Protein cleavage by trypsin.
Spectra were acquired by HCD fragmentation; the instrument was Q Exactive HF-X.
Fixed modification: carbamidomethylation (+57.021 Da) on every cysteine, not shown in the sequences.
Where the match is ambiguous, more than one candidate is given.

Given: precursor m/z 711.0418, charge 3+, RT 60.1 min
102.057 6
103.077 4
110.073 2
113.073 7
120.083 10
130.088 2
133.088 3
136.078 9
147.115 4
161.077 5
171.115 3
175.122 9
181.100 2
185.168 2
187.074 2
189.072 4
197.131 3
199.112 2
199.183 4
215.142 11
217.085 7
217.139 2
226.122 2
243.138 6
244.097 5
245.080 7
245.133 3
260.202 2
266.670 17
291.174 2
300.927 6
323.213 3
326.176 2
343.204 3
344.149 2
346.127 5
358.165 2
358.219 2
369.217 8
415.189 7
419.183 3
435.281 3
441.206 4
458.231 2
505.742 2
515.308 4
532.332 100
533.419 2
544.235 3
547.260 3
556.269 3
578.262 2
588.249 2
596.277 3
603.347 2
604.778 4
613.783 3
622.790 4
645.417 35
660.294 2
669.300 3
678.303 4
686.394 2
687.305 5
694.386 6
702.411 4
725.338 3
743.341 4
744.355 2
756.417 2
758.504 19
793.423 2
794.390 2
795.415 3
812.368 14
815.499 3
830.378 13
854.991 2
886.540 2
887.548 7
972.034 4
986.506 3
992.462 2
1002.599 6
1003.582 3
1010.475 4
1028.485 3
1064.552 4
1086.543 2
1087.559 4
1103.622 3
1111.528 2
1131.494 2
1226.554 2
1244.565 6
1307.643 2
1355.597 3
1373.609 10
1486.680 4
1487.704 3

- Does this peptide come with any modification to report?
  No reportable modification.

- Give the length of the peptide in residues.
  Its length is 18 residues.

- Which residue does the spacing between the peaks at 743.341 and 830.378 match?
  Peak-to-peak difference 87.037; matches serine (S), residue mass 87.032.

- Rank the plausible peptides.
  ELSEHFSPTTDELLPFLR
Probability correct: 0.99
Runners-up: none in contention

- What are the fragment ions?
  102.057 a1; 110.073 immonium H; 120.083 immonium F; 171.115 int. PT-CO; 175.122 y1; 181.100 int. PT-H2O; 199.112 int. PT; 215.142 a2; 217.085 int. SE; 217.139 int. PF-CO; 243.138 b2; 245.080 int. DE; 245.133 int. PF; 266.670 y4++; 323.213 y5++; 346.127 int. TDE; 358.165 int. DEL; 358.219 int. LPF; 415.189 int. PTTD; 435.281 y3; 441.206 b4-H2O; 505.742 b9-H2O++; 515.308 y4-NH3; 532.332 y4; 544.235 int. PTTDE; 556.269 b10-H2O++; 578.262 b5-H2O; 596.277 b5; 613.783 b11-H2O++; 622.790 b11++; 645.417 y5; 678.303 b12-H2O++; 687.305 b12++; 725.338 b6-H2O; 743.341 b6; 758.504 y6; 812.368 b7-H2O; 830.378 b7; 887.548 y7; 1010.475 b9-H2O; 1028.485 b9; 1103.622 y9; 1111.528 b10-H2O; 1226.554 b11-H2O; 1244.565 b11; 1355.597 b12-H2O; 1373.609 b12; 1486.680 b13
Another precursor seems to contribute: GMSFGANHLSELALVDEVIK, charge 3, m/z 710.71; its peaks: 147.115 y1; 189.072 b2; 260.202 y2; 603.347 y5; 702.411 y6; 815.499 y7; 886.540 y8